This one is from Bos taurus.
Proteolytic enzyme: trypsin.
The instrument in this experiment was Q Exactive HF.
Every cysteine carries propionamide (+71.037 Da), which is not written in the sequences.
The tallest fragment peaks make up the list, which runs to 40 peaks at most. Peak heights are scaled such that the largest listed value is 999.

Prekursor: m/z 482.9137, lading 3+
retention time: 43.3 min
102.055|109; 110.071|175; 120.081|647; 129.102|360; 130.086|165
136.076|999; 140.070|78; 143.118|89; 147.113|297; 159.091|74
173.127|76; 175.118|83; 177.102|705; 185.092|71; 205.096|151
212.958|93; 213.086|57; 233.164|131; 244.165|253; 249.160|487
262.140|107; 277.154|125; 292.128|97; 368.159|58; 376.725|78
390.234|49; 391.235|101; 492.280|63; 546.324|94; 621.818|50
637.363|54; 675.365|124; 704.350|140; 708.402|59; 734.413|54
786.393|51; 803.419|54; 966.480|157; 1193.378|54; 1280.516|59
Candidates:
* GFYIYQEGVKN(deam)K: 99%
Modified residues: deamidation on N11 | Calculated mass: 1445.7191 Da | Precursor mass error: +0.1 ppm | Matched intensity: 73% | Bond coverage: 9 of 11 | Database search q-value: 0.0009
Identified fragments: {"102.055": "immonium E", "120.081": "immonium F", "129.102": "y1-H2O", "130.086": "y1-NH3", "136.076": "immonium Y", "147.113": "y1", "177.102": "a2", "205.096": "b2", "249.160": "int(YI-CO)", "262.140": "y2", "277.154": "int(YI)", "292.128": "int(YQ)", "368.159": "b3", "390.234": "y3", "546.324": "y5", "621.818": "y10++", "675.365": "y6", "786.393": "y7-NH3", "803.419": "y7", "966.480": "y8"}